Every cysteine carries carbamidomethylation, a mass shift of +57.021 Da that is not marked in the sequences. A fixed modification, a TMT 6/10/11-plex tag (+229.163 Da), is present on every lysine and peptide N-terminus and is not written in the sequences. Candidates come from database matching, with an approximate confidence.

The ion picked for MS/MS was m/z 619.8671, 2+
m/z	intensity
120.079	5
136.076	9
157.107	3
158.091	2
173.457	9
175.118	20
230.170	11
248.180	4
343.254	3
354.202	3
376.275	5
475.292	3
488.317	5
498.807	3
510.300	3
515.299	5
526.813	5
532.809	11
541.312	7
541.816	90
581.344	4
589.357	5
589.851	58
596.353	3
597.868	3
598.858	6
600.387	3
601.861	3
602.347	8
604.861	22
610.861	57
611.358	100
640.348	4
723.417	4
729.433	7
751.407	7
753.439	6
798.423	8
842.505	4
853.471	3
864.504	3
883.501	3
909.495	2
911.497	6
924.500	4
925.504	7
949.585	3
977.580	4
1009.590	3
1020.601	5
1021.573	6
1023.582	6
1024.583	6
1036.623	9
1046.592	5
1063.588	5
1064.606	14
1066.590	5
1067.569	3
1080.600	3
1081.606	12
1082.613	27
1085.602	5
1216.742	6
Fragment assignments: 175.118 y(1), 488.317 y(4), 600.387 b(4), 751.407 b(5), 864.504 b(6), 977.580 b(7), 1064.606 b(8), 157.107 y(1)-H2O, 158.091 y(1)-NH3, 1046.592 b(8)-H2O, 723.417 a(5), 949.585 a(7), 1036.623 a(8), 610.861 p-H2O^2, 611.358 p-NH3^2, 230.170 cleaved tag
Best candidate: GLISEIISR and a sodium ion in place of a proton (+21.982 Da), position not fixed by the fragments (prob. 45%)

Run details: The biological material was derived from Arabidopsis thaliana. Proteolysis was carried out with trypsin. Peptides were fragmented with HCD and the spectra were recorded on Q Exactive.